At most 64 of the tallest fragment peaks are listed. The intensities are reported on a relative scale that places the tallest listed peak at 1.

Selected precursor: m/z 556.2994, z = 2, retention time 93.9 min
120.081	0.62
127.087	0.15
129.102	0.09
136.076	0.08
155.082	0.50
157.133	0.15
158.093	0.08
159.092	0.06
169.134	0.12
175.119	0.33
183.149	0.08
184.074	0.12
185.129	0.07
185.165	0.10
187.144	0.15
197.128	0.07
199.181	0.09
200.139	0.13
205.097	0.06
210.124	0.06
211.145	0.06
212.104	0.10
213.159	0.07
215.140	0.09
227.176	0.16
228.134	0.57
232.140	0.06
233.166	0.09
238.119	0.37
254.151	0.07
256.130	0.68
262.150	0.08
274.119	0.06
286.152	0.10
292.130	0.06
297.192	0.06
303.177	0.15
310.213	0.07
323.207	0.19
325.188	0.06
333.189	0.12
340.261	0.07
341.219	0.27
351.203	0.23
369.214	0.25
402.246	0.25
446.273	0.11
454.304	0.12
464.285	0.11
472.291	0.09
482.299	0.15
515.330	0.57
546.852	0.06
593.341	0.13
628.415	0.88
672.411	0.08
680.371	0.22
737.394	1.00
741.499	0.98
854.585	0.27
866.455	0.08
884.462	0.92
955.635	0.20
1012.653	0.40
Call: [Carbamyl]-AIFGSFLASR
Probability correct: 0.75
Other candidates: none of these (prob. 0.25)
Neutral mass: 1110.584 Da
Fragment assignments: 120.081: F immonium | 158.093: y1-NH3 | 175.119: y1 | 200.139: a2 | 210.124: b2-H2O | 228.134: b2 | 262.150: y2 | 274.119: int(FGS-H2O) | 292.130: int(FGS) | 333.189: y3 | 446.273: y4 | 593.341: y5 | 680.371: y6 | 737.394: y7 | 866.455: y8-H2O | 884.462: y8

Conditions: Sample organism: Sporothrix sp. Digestion of the proteins employed trypsin. The instrument in this experiment was Orbitrap Exploris 480; ions were fragmented by HCD.